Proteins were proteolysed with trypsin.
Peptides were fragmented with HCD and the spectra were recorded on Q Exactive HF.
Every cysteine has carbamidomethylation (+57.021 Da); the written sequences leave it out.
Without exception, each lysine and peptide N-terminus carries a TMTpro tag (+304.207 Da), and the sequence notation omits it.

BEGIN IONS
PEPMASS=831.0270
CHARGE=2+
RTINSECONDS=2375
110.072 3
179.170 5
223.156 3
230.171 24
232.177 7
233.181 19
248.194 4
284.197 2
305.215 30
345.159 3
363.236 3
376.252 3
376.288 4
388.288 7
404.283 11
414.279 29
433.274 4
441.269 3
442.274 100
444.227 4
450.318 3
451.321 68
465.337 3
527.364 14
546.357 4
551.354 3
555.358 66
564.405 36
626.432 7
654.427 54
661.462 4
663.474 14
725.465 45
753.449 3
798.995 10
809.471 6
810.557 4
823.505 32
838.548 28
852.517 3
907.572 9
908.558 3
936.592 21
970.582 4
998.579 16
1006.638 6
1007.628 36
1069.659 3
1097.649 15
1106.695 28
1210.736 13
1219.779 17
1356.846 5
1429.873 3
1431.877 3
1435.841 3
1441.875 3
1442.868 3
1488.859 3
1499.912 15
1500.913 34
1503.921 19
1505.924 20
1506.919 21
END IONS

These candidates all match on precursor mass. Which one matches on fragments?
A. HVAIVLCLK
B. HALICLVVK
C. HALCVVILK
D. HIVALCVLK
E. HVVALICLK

The answer is D.

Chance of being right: 99%
Peak labels: 110.07 imm H | 284.20 internal IVA | 305.22 whole tag | 345.16 internal ALC | 363.24 b4++ | 414.28 a1 | 442.27 b1 | 444.23 internal VALC | 451.32 y1 | 527.36 a2 | 555.36 b2 | 564.41 y2 | 626.43 a3 | 654.43 b3 | 663.47 y3 | 725.47 b4 | 810.56 a5 | 823.51 y4 | 838.55 b5 | 936.59 y5 | 970.58 a6 | 998.58 b6 | 1007.63 y6 | 1069.66 a7 | 1097.65 b7 | 1106.70 y7 | 1210.74 b8 | 1219.78 y8